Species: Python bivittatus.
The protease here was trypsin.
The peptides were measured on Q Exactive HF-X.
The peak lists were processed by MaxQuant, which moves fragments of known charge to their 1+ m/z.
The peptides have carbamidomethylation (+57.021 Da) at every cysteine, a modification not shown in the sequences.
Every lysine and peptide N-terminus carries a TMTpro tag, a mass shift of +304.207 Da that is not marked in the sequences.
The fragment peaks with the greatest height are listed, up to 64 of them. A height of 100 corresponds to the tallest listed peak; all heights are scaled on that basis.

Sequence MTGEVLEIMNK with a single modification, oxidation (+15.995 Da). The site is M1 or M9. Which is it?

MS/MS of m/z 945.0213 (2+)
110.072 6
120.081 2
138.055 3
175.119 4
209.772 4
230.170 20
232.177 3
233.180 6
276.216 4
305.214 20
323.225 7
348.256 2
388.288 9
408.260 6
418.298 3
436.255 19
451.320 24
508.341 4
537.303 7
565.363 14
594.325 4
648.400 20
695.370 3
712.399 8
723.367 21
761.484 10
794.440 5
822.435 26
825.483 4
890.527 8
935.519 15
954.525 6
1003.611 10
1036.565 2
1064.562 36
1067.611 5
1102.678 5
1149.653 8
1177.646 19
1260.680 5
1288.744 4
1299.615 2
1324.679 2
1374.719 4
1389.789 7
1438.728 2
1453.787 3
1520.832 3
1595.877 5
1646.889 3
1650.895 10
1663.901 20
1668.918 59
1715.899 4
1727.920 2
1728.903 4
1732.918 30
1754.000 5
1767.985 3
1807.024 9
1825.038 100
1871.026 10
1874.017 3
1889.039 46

The modification resides on M9; written in full, MTGEVLEIM(+15.99)NK. The observation of b4 at 723.367, b5 at 822.435 and b7 at 1064.562 is consistent with M9 and inconsistent with M1.

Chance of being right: 99%
Assignments: 451.320 -> y1 | 565.363 -> y2 | 712.399 -> y3 | 825.483 -> y4 | 954.525 -> y5 | 1067.611 -> y6 | 1453.787 -> y10 | 436.255 -> b1 | 537.303 -> b2 | 594.325 -> b3 | 723.367 -> b4 | 822.435 -> b5 | 935.519 -> b6 | 1064.562 -> b7 | 1177.646 -> b8 | 1324.679 -> b9 | 1438.728 -> b10 | 648.400 -> y3-CH4SO | 695.370 -> y3-NH3 | 761.484 -> y4-CH4SO | 890.527 -> y5-CH4SO | 1003.611 -> y6-CH4SO | 1102.678 -> y7-CH4SO | 1149.653 -> y7-NH3 | 1288.744 -> y9-CH4SO | 1389.789 -> y10-CH4SO | 1260.680 -> b9-CH4SO | 1374.719 -> b10-CH4SO | 408.260 -> a1 | 794.440 -> a5 | 1036.565 -> a7 | 1889.039 -> parent | 305.214 -> cleaved tag